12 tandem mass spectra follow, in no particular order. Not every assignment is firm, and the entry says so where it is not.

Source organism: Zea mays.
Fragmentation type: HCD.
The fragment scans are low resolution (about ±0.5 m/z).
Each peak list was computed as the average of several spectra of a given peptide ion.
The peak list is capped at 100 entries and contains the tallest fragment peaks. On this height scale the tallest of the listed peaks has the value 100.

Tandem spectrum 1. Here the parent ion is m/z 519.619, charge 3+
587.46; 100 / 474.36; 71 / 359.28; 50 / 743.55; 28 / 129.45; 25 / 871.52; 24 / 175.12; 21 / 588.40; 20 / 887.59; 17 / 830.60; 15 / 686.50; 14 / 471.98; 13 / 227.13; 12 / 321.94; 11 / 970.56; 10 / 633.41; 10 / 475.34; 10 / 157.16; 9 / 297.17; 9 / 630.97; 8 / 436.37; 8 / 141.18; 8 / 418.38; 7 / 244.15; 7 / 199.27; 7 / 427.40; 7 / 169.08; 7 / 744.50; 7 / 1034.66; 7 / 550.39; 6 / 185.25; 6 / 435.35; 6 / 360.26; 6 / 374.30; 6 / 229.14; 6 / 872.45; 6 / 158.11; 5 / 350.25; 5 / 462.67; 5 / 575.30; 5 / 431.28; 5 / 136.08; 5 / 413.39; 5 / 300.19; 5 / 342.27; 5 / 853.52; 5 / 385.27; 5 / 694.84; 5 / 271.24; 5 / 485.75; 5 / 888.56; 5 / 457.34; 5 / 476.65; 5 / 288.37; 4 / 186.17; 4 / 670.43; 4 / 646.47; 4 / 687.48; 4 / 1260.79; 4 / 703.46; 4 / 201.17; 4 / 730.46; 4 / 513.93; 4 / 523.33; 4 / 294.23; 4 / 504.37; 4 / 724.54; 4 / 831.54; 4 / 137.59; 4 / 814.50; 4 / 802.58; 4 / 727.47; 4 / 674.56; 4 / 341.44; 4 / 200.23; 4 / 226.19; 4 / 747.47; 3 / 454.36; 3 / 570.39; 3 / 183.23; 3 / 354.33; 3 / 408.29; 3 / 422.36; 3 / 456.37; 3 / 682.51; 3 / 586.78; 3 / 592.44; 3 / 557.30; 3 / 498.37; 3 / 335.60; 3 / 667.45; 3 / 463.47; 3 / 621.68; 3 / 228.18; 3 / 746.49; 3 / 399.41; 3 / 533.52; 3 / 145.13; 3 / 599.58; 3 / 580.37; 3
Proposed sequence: PAKPEFGSGVLDALR
Match probability: 0.99
Competing matches: n/a
Bonds covered: 13 of 14
Annotated peaks: a2 (141.18), y1-H2O (157.16), b2 (169.08), y1 (175.12), y2-NH3 (271.24), y2 (288.37), b3 (297.17), y3-NH3 (342.27), y3 (359.28), y3+i (360.26), y4-H2O (456.37), y4-NH3 (457.34), y4 (474.36), y4+i (475.34), b5 (523.33), y5-NH3 (570.39), y5 (587.46), y5+i (588.40), y12^2 (630.97), b6 (670.43), y6 (686.50), y6+i (687.48), b7 (727.47), y14^2 (730.46), y7 (743.55), y7+i (744.50), b8 (814.50), y8 (830.60), y8+i (831.54), b9-H2O (853.52), b9 (871.52), b9+i (872.45), y9 (887.59), y9+i (888.56), b10 (970.56), y10 (1034.66), y12 (1260.79)

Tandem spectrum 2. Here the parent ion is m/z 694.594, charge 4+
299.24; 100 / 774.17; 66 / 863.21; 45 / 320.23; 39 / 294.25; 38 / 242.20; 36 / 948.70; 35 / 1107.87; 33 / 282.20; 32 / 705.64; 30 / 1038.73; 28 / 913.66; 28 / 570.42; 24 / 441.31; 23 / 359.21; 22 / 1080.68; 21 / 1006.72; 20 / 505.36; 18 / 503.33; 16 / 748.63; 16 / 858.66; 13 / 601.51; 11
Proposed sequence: NAIQAGFDAVEIHGAHGYLLEQFM(ox)K
Match probability: 0.60
Competing matches: another sequence or form (confidence 0.40)
Annotated peaks: b3-NH3 (282.20), y2 (294.25), b3 (299.24), y3 (441.31), y12^2 (705.64), y13^2 (774.17)

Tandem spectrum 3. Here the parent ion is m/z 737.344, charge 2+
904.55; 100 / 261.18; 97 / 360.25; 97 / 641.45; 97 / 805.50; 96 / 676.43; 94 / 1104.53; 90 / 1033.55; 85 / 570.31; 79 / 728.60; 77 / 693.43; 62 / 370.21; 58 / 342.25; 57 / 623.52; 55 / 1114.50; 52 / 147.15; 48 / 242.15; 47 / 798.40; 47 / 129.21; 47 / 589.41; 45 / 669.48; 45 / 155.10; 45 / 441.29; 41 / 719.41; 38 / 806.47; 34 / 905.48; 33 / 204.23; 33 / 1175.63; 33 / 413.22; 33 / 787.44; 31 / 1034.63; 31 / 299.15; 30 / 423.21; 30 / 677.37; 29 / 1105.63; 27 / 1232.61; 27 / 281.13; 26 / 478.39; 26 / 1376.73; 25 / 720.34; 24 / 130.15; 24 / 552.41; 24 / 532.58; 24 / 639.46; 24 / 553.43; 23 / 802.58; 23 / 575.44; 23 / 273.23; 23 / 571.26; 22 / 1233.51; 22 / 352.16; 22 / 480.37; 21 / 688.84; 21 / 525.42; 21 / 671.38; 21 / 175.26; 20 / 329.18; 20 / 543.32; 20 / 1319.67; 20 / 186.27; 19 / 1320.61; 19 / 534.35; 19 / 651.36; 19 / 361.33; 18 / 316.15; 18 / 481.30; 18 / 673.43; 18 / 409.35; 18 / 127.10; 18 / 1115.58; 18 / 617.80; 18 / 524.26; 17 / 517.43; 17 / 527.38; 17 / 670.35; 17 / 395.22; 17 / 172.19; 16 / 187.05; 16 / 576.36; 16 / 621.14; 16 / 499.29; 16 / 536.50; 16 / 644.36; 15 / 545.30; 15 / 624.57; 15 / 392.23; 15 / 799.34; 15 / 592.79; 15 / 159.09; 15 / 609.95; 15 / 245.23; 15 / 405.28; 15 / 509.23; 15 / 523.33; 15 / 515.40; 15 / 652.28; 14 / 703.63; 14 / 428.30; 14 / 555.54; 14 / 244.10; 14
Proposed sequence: PGSGAAEVESGGDVGGK
Match probability: 0.99
Competing matches: n/a
Bonds covered: 14 of 16
Annotated peaks: a2 (127.10), y1-H2O (129.21), y1 (147.15), b2 (155.10), y2 (204.23), b3 (242.15), y3 (261.18), b4-H2O (281.13), b4 (299.15), y4-H2O or a5 (342.25), b5-H2O (352.16), y4 (360.25), y4+i (361.33), b5 (370.21), a6 (413.22), b6-H2O (423.21), b6 (441.29), y11^2 (517.43), b7 (570.31), b7+i (571.26), y7 (589.41), b8-H2O (651.36), b8 (669.48), b8+i (670.35), y8 (676.43), y8+i (677.37), y16^2 (688.84), precursor-H2O^2 (728.60), b9 (798.40), b9+i (799.34), y9 (805.50), y9+i (806.47), y10 (904.55), y10+i (905.48), y11 (1033.55), y11+i (1034.63), y12 (1104.53), y12+i (1105.63), b13 (1114.50), b13+i (1115.58), y13 (1175.63), y14 (1232.61), y14+i (1233.51), y15 (1319.67), y15+i (1320.61), y16 (1376.73)

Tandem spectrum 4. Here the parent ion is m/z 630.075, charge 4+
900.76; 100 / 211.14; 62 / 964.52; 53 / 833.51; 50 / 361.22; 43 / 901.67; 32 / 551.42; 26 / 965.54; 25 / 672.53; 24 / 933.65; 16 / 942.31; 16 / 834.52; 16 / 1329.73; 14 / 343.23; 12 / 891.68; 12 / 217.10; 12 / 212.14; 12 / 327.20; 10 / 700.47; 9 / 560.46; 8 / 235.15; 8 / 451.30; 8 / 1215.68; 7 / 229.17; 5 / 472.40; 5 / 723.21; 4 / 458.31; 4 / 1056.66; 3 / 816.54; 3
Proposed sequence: NFVPLM(ox)PLFLDLHMGSHTYLR
Match probability: 0.90
Competing matches: n/a
Bonds covered: 8 of 20
Annotated peaks: b3-H2O (343.23), b3 (361.22), y3 (451.30), b4 (458.31), y9^2 (551.42), y7-NH3 (816.54), y7 (833.51), y7+i (834.52), y15-H2O^2 (891.68), y15^2 (900.76), y8 (964.52), y8+i (965.54), y11 (1329.73)

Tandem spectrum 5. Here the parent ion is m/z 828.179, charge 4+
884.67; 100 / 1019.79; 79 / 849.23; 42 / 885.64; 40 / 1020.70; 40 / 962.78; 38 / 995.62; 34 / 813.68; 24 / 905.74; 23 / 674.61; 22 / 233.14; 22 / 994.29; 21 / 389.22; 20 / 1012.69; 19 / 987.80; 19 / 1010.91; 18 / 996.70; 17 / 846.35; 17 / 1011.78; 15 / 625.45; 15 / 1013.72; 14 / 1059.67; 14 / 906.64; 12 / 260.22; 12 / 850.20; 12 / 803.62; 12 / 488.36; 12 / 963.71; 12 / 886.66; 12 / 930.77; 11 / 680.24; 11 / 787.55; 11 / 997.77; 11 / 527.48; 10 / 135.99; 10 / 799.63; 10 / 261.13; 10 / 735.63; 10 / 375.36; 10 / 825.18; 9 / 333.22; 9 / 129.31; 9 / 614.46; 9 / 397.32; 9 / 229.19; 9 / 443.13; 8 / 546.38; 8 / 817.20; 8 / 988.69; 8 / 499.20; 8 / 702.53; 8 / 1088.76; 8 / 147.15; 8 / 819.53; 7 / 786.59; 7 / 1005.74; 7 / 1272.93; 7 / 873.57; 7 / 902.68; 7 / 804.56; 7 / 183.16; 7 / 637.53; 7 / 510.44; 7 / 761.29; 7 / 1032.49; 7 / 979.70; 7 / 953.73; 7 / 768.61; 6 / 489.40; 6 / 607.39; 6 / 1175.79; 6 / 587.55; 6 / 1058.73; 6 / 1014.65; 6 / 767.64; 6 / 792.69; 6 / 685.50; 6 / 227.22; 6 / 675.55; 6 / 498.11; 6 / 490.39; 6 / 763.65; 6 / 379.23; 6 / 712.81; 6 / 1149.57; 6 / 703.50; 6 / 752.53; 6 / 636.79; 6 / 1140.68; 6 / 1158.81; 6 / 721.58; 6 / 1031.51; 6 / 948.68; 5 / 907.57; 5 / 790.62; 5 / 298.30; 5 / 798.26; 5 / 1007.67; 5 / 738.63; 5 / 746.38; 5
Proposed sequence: LLYHSATSSAGPM(ox)HGVALNNPYQPLSVIDLK
Match probability: 0.99
Competing matches: n/a
Bonds covered: 22 of 30
Annotated peaks: immonium Y (135.99), y1 (147.15), b2 (227.22), y2 (260.22), y3 (375.36), y8^2 (443.13), y4 (488.36), b4 (527.48), y5 (587.55), b5 (614.46), y6 (674.61), y6+i (675.55), b20^3 (680.24), b6 (685.50), b14^2 or y20-H2O^3 (735.63), b7 (786.59), y7 (787.55), b16^2 (813.68), b17^2 (849.23), b8 (873.57), y8 (884.67), y8+i (885.64), b18^2 (905.74), b19^2 (962.78), y9-NH3 (995.62), y9-NH3+i (996.70), y9 (1012.69), y9+i (1013.72), b20^2 (1019.79), b10 (1031.51), b11 (1088.76), b22^2 (1149.57), y10-NH3 (1158.81), y11 (1272.93)

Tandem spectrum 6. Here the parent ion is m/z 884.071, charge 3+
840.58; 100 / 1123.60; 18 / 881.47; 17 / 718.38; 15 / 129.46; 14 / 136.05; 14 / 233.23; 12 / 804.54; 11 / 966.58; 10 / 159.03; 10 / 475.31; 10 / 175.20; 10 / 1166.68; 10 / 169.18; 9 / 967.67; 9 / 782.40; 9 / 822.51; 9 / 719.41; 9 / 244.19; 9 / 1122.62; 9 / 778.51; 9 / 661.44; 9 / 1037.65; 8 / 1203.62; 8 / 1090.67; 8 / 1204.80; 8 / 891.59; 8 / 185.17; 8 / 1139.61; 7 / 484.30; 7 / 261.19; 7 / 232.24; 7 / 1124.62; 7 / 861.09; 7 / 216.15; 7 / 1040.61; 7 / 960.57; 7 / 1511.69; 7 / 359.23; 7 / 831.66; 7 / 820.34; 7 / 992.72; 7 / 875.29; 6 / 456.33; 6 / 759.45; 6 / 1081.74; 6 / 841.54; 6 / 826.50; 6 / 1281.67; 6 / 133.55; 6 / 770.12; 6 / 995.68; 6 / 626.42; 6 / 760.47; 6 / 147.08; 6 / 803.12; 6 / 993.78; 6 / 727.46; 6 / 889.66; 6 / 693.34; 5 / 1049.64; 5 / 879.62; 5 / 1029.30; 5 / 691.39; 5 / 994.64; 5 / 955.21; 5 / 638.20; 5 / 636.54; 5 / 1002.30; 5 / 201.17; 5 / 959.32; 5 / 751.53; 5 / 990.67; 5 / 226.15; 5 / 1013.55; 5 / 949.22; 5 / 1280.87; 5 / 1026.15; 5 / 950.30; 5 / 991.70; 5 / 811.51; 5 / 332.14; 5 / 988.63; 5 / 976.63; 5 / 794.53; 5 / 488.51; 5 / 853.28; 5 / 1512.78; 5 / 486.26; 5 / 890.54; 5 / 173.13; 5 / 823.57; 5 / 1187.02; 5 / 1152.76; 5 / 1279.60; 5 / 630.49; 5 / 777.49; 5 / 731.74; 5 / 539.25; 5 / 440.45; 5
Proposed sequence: M(ox)IAAGAEHTAAVTEDGDLYGWGWGR
Match probability: 0.95
Competing matches: n/a
Bonds covered: 12 of 24
Annotated peaks: immonium Y (136.05), immonium W (159.03), y1 (175.20), y2 (232.24), a2 (233.23), b2-NH3 (244.19), b2 (261.19), b3 (332.14), y4 (475.31), y5 (661.44), y6 (718.38), y6+i (719.41), y7 (881.47), b20^2 (995.68), b11 (1040.61), b12 (1139.61), y10 (1166.68), y11 (1281.67), y13 (1511.69), y13+i (1512.78)

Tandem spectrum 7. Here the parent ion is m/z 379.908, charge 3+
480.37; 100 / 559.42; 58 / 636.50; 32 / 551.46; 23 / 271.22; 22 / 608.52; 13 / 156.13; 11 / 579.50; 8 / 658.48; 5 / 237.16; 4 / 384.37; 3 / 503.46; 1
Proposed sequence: LRPLVGVDIR
Match probability: 0.90
Competing matches: n/a
Bonds covered: 3 of 9
Annotated peaks: y2-NH3 or y5-H2O^2 (271.22), b4 (480.37), a5 (551.46), y5 (559.42), b5 (579.50), a6 (608.52), b6 (636.50), y6 (658.48)

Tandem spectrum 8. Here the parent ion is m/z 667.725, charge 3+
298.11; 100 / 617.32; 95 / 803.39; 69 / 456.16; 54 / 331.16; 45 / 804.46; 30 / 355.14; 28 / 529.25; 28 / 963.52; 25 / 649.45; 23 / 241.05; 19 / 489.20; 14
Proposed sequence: LLAVGTTASLIGTSVTNAALK
Match probability: 0.60
Competing matches: another sequence or form (confidence 0.40)
Annotated peaks: b3 (298.11), y3 (331.16), y11-NH3^2 or y11-H2O^2 (529.25), y6 (617.32), y8 (803.39), y8+i (804.46)

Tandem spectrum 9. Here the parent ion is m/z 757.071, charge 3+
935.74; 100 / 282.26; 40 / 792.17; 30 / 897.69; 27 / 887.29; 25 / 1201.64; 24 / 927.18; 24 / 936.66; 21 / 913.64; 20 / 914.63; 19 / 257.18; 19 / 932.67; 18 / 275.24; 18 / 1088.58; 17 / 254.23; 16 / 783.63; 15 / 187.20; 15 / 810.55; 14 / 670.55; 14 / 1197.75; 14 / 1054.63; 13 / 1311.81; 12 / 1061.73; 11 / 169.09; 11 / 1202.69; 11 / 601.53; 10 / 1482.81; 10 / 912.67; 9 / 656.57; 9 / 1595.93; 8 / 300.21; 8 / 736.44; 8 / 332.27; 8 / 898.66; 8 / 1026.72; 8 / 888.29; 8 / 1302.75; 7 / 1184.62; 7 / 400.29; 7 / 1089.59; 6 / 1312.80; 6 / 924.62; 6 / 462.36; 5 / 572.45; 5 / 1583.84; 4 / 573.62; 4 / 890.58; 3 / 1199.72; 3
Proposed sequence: QGLTPYANLNHYDLPLALQK
Match probability: 0.90
Competing matches: n/a
Bonds covered: 7 of 19
Annotated peaks: b2-NH3 (169.09), y2-H2O (257.18), y2 (275.24), b3-NH3 (282.26), b4 (400.29), y5 (572.45), y11^2 (656.57), b14-H2O^2 (792.17), y15^2 (887.29), y8 (897.69), y8+i (898.66), b17-H2O^2 (932.67), y16^2 (935.74), b10-H2O (1054.63), y10 (1197.75), y11 (1311.81), y11+i (1312.80), b14-NH3 (1583.84)

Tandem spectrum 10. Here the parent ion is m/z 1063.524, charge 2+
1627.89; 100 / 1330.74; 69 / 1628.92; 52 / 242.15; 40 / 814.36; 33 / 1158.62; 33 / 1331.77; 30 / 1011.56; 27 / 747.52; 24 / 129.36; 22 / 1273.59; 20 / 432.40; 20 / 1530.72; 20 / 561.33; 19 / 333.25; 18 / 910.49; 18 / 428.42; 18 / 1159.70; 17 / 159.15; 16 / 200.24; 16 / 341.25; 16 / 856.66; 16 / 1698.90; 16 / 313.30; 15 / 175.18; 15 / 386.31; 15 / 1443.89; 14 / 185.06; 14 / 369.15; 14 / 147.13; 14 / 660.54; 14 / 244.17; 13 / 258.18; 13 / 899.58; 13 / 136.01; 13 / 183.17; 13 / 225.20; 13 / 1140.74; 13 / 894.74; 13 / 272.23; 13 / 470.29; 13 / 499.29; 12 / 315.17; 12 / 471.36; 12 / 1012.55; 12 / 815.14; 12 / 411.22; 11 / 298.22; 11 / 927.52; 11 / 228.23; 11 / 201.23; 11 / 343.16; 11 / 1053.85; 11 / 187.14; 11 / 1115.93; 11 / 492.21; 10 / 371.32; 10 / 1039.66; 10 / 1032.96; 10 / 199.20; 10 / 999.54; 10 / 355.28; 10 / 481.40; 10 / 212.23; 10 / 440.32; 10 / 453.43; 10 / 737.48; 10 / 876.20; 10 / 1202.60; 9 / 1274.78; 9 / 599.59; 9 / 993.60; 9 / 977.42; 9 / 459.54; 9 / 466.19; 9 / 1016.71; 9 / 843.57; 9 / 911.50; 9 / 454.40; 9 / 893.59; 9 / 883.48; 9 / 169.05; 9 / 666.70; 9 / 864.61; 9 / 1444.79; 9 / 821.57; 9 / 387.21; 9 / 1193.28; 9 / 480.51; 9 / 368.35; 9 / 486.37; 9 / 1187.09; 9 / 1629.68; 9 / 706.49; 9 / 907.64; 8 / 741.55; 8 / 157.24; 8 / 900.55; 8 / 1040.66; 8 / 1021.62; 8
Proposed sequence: LQADAPSLGDFTYSVEVGTR
Match probability: 0.99
Competing matches: n/a
Bonds covered: 17 of 19
Protein: Lipoyl synthase, mitochondrial (LIP1, B8A031)
Annotated peaks: immonium Y (136.01), y1 (175.18), b2-NH3 (225.20), b2 (242.15), y2-H2O (258.18), b3 (313.30), y3 (333.25), b4-NH3 (411.22), y4 (432.40), b5 (499.29), y5 (561.33), y6 (660.54), y7 (747.52), y15^2 (814.36), y17^2 (907.64), y8 (910.49), y8+i (911.50), y9-H2O (993.60), y9 (1011.56), y9+i (1012.55), y10 (1158.62), y10+i (1159.70), y11 (1273.59), y11+i (1274.78), y12 (1330.74), y12+i (1331.77), y13 (1443.89), y13+i (1444.79), y14 (1530.72), y15 (1627.89), y15+i (1628.92), y16 (1698.90)

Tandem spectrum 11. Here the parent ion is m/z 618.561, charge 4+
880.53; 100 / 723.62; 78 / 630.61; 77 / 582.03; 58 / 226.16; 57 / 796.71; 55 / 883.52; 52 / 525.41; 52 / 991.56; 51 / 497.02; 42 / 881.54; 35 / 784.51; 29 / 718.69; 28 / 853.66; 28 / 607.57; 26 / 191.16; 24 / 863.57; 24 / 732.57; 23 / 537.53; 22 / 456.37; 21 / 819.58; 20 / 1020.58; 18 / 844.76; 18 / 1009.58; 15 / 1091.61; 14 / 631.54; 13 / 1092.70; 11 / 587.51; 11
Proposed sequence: M(ox)ADTVHLVHAVSSVQNEIVYDK
Match probability: 0.90
Competing matches: n/a
Bonds covered: 7 of 21
Annotated peaks: a2 (191.16), b10-H2O^2 (537.53), b12-H2O^2 (630.61), b14-H2O^2 (723.62), b14^2 (732.57), b7 (784.51), b15^2 (796.71), y15^2 or b16-H2O^2 (844.76), b16^2 (853.66), y7-NH3 (863.57), y7 (880.53), y7+i (881.54), b8 (883.52), y8-NH3 (991.56), b9 (1020.58), b10 (1091.61), b10+i (1092.70)

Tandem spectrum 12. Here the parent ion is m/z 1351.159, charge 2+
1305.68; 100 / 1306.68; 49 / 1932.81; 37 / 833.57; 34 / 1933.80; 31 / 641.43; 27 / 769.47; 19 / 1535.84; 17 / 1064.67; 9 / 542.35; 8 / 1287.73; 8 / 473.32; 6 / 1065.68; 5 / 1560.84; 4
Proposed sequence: LNVQWQPSGGVTEPGSSGSPIYSPEK
Match probability: 0.60
Competing matches: another sequence or form (confidence 0.40)
Annotated peaks: b5 (641.43), b6 (769.47), y7 (833.57), y10 (1064.67), y10+i (1065.68), y13-H2O (1287.73), y13 (1305.68), y13+i (1306.68), y15 (1535.84), y20 (1932.81), y20+i (1933.80)